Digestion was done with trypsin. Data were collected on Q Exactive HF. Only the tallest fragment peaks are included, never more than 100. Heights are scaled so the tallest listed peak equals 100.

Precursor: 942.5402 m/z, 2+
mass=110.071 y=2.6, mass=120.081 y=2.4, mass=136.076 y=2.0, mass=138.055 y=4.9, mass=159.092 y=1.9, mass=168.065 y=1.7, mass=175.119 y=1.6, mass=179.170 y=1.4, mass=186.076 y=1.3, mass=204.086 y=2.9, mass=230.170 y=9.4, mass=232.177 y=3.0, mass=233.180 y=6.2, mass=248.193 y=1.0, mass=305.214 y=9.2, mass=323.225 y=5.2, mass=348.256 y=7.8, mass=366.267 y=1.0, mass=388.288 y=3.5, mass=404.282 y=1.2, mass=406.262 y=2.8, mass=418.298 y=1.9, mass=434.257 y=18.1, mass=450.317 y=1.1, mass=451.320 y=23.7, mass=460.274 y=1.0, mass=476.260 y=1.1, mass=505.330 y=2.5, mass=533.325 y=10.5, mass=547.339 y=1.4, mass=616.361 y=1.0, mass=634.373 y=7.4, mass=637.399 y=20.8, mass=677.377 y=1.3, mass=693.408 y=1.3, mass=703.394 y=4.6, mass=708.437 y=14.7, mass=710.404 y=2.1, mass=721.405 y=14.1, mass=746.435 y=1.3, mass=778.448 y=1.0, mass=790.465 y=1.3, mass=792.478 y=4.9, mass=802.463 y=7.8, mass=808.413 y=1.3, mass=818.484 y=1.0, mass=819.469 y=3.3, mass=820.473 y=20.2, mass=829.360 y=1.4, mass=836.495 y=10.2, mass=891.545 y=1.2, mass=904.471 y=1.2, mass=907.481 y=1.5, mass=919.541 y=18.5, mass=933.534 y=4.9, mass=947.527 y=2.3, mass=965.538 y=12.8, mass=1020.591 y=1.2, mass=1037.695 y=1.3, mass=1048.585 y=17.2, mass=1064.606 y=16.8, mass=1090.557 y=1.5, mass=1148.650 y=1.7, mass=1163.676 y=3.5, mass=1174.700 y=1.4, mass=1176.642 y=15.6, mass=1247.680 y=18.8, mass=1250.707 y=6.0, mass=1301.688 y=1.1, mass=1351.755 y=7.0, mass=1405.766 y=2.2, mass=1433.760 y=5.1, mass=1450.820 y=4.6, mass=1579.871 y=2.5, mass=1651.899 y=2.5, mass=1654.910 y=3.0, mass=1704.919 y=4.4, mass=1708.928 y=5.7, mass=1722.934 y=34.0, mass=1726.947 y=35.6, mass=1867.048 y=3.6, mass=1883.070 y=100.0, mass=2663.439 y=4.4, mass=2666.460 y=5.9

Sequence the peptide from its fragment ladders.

The precursor has m/z 942.5402 and charge 2+, which gives a neutral mass of 1883.066 Da.

Stepping through the y ions from the C-terminus, beginning from water plus a proton (19.018):
y1 451.320: +432.302 = K(+304.21)
y2 637.399: +186.079 = W
y3 708.437: +71.038 = A
y4 836.495: +128.058 = Q
y5 965.538: +129.043 = E
y6 1064.606: +99.068 = V
y7 1163.676: +99.070 = V
y8 1250.707: +87.031 = S
y9 1351.755: +101.048 = T
y10 1450.820: +99.065 = V
Gap between the last y ion and the whole peptide (MH+): 433.25 = E with the terminal +304.21

b-ion ladder, read starting at the N-terminus, from a single proton (1.007):
b1 434.257: +433.250 = E with the terminal +304.21
b2 533.325: +99.068 = V
b3 634.373: +101.048 = T
b4 721.405: +87.032 = S
b5 820.473: +99.068 = V
b6 919.541: +99.068 = V
b7 1048.585: +129.044 = E
b8 1176.642: +128.057 = Q
b9 1247.680: +71.038 = A
b10 1433.760: +186.080 = W
Last b -> MH+ - H2O (whole peptide): 432.30 = K(+304.21)

Calculated mass 1883.065 Da; matched peptide (tmtpro)-EVTSVVEQAWK(tmtpro).

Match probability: 99%
Matched peaks: y1 +K(tmtpro) (451.320), y2 +W (637.399), y3 +A (708.437), y4 +Q (836.495), y5 +E (965.538), y6 +V (1064.606), y7 +V (1163.676), y8 +S (1250.707), y9 +T (1351.755), y10 +V (1450.820), b1 +(tmtpro)-E (434.257), b2 +V (533.325), b3 +T (634.373), b4 +S (721.405), b5 +V (820.473), b6 +V (919.541), b7 +E (1048.585), b8 +Q (1176.642), b9 +A (1247.680), b10 +W (1433.760), y4-H2O (818.484), y4-NH3 (819.469), y5-H2O (947.527), b3-H2O (616.361), b4-H2O (703.394), b5-H2O (802.463), a1 (406.262), a2 (505.330), a4 (693.408), a5 (792.478), a6 (891.545), a7 (1020.591), a8 (1148.650), a10 (1405.766), prec-H2O^2 (933.534), imm W (159.092), tag ion (305.214)